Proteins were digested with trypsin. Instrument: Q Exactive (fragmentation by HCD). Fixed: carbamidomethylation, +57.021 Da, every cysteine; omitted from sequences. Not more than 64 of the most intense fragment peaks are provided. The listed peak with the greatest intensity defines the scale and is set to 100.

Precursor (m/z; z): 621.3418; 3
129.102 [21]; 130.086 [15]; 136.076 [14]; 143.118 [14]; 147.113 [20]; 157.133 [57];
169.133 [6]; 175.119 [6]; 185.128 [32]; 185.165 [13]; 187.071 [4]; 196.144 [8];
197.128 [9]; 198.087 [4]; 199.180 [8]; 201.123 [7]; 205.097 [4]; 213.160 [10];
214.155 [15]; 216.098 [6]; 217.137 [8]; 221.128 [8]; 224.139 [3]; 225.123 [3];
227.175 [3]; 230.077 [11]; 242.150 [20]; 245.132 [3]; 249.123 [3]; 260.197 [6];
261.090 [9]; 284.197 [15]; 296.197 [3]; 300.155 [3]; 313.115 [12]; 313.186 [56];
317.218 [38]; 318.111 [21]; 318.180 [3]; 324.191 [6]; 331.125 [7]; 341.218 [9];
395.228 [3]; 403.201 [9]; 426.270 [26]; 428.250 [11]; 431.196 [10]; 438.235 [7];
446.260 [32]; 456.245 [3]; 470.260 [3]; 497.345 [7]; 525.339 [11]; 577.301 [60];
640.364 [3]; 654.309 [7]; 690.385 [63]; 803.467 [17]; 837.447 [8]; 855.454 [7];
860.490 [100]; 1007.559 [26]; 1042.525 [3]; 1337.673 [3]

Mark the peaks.
y8 at 860.490; y6 at 690.385; y5 at 577.301; a2 at 157.133; b3 at 313.186; y3 at 317.218; y4 at 446.260; b2 at 185.128; b4 at 426.270; y9 at 1007.559; internal-MEG at 318.111; y1-H2O at 129.102; y1 at 147.113; internal-LQ at 242.150; y7 at 803.467; internal-GLL at 284.197; y1-NH3 at 130.086; internal-LQ-CO at 214.155; internal-LV-CO at 185.165; internal-DNT-H2O at 313.115; y4-H2O at 428.250; b5 at 525.339; internal-DN at 230.077; internal-LMEG at 431.196; internal-LV at 213.160; internal-QLV at 341.218; internal-ME at 261.090; internal-TF-CO at 221.128; b8-H2O at 837.447; internal-LL-CO at 199.180; internal-LM-CO at 217.137; internal-DNT at 331.125; a5 at 497.345; b8 at 855.454; y2 at 260.197; internal-NT at 216.098; internal-FG at 205.097; internal-NT-H2O at 198.087; internal-EG at 187.071; internal-LM at 245.132; internal-LL at 227.175; y12 at 1337.673; internal-QLVD at 456.245; internal-FGL at 318.180; internal-EGL at 300.155; internal-TF at 249.123; b6 at 640.364; b10-NH3 at 1042.525

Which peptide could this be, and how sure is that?
ALQLVDNTFGLLMEGLK
Chance of being right: 99%

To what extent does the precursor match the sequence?
m/z (calc) = 621.3413; error = +0.9 ppm.

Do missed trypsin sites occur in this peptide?
No.

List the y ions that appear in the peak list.
y1, y2, y3, y4, y5, y6, y7, y8, y9 and y12.

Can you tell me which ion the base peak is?
m/z: 860.490 | Ion: y8 | Description: the last 8 residues (GLLMEGLK), charge 1+